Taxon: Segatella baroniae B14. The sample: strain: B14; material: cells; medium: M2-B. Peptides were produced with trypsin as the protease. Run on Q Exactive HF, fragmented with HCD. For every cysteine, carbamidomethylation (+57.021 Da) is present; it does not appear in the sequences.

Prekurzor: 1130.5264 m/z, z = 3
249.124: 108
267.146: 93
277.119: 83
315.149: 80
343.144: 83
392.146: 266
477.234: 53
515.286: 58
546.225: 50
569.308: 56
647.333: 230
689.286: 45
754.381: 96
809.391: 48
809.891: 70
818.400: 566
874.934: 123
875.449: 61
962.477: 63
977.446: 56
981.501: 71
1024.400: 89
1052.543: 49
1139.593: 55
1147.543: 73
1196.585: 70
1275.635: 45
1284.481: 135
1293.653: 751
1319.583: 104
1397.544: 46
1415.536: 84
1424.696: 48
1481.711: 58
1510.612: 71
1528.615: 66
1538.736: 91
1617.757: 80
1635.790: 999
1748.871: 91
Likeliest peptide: FEDIDSFEDADMLLLPGGMPGSANLNAHDGLK [0.99]
Modifications: none | Molecular formula: C147H225N37O51S2 | Precursor error: -0.5 ppm | From protein: ThiJ/PfpI family protein (thiJ, D8DTD7) | Protein's organism: Segatella baroniae | Stretches of unproven order: F1-E2, I4-D11, N24-L25, N26-A27, H28-K32
Fragment matches: 249.12 (a2), 277.12 (b2), 343.14 (int PGGM), 392.15 (b3), 569.31 (y5), 647.33 (y13(2+)), 689.29 (b6-H2O), 754.38 (y7), 809.39 (y17-H2O(2+)), 809.89 (y17-NH3(2+)), 818.40 (y17(2+)), 874.93 (y18(2+)), 981.50 (y9), 1052.54 (y10), 1139.59 (y11), 1196.59 (y12), 1275.64 (y13-H2O), 1284.48 (b11), 1293.65 (y13), 1397.54 (b12-H2O), 1415.54 (b12), 1424.70 (y14), 1481.71 (y15), 1510.61 (b13-H2O), 1528.62 (b13), 1538.74 (y16), 1617.76 (y17-H2O), 1635.79 (y17), 1748.87 (y18)